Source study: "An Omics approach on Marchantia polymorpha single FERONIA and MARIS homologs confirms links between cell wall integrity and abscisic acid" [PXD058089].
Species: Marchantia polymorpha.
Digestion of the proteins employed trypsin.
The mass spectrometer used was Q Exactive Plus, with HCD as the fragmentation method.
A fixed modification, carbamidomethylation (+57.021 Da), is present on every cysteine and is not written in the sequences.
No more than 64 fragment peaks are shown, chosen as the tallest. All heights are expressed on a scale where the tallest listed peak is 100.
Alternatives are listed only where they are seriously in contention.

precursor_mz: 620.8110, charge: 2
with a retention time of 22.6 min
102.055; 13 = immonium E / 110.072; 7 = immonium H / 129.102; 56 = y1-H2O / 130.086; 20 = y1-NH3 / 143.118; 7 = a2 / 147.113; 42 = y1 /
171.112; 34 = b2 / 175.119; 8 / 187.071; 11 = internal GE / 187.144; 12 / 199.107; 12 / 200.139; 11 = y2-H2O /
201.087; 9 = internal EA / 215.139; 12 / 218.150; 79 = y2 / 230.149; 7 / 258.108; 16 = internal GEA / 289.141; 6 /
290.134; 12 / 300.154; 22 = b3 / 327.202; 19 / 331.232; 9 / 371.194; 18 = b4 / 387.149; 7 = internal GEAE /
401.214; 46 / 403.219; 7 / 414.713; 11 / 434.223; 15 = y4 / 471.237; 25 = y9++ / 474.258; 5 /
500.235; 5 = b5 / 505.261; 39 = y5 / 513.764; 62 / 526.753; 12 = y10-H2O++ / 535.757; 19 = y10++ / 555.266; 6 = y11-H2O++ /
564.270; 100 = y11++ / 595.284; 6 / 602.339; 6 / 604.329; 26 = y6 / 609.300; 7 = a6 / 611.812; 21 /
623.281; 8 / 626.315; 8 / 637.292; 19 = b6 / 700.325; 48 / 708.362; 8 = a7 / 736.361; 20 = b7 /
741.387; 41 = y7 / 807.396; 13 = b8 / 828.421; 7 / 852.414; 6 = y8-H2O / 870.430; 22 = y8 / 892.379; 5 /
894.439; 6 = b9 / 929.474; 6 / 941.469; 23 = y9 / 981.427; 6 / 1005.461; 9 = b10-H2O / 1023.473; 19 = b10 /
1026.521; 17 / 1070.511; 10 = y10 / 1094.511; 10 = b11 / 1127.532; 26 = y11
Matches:
1. IGEAEHVASEAK (0.99)
Molecular formula: C52H85N15O20
Precursor mass error: -1.7 ppm
Matched intensity: 70%
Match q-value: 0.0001